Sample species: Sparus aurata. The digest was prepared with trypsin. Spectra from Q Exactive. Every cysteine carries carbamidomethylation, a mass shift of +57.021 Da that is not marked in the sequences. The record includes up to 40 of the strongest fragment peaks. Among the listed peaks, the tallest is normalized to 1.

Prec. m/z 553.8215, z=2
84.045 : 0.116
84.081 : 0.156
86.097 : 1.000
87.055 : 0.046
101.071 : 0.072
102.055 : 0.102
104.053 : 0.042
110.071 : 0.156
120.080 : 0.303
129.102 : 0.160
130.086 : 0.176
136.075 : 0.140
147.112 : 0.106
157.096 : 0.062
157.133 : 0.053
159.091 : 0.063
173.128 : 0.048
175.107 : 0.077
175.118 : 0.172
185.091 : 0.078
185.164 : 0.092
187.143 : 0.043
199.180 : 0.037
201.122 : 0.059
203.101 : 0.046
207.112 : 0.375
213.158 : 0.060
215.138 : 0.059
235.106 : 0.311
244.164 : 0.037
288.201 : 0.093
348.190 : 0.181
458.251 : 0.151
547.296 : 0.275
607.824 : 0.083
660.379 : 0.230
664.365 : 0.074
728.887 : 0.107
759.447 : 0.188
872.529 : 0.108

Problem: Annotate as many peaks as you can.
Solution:
mz,ion
175.118,y1 +R
547.296,y4 +PFQ
660.379,y5 +L
759.447,y6 +V
872.529,y7 +L
235.106,b2 +SF
348.190,b3 +L
207.112,a2
185.164,LV-CO internal
213.158,LV internal
84.045,immonium Q-NH3
86.097,immonium L/I
101.071,immonium Q
120.080,immonium F

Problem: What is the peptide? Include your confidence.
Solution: SFLVLPFQR
Match confidence: 99%

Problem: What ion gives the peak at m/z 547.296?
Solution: What appears at m/z 547.296 is y4, namely the last 4 residues (PFQR), charge 1+.

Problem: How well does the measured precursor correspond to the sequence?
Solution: Error 0.0 ppm vs. calculated m/z 553.8215.